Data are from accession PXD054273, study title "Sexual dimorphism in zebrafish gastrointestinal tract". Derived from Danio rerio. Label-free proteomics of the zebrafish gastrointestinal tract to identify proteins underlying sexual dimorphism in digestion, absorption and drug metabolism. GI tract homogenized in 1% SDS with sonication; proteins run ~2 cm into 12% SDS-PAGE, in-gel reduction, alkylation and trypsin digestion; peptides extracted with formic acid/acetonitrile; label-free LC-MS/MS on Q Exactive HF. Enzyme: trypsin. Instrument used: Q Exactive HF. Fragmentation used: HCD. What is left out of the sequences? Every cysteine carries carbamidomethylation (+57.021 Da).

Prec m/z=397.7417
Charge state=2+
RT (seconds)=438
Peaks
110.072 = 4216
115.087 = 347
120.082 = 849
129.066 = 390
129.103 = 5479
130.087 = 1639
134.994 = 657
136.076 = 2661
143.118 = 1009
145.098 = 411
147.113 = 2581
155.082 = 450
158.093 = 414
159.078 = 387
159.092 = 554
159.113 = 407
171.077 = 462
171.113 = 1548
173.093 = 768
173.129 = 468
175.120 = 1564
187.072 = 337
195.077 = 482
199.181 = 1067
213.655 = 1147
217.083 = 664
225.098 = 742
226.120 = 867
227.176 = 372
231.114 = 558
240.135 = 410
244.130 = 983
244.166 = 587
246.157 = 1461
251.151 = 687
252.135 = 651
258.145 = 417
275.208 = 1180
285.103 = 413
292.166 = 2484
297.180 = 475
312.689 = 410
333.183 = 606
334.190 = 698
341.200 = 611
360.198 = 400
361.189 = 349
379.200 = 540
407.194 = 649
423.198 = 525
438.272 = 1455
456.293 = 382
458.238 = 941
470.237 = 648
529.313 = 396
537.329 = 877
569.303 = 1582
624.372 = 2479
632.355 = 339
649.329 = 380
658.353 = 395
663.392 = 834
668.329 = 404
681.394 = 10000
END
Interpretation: IGSVYKK - very high, 99%
Mods: none
Chemical formula: C37H63N9O10
Calculated monoisotopic mass: 793.4698 Da
Precursor error: -1.2 ppm
Share of listed intensity explained: 53%
Backbone bonds with an ion: 6 of 6
Precursor neutral mass: 793.469 Da
Order not shown by the fragments: none
Identified fragments: 129.103 y1-H2O, 130.087 y1-NH3, 136.076 imm(Y), 143.118 a2, 147.113 y1, 171.113 b2, 226.120 int(GSV-H2O), 240.135 b3-H2O, 244.130 int(GSV), 258.145 b3, 275.208 y2, 292.166 int(YK), 312.689 y5++, 341.200 y6++, 407.194 int(GSVY), 438.272 y3, 624.372 y5, 681.394 y6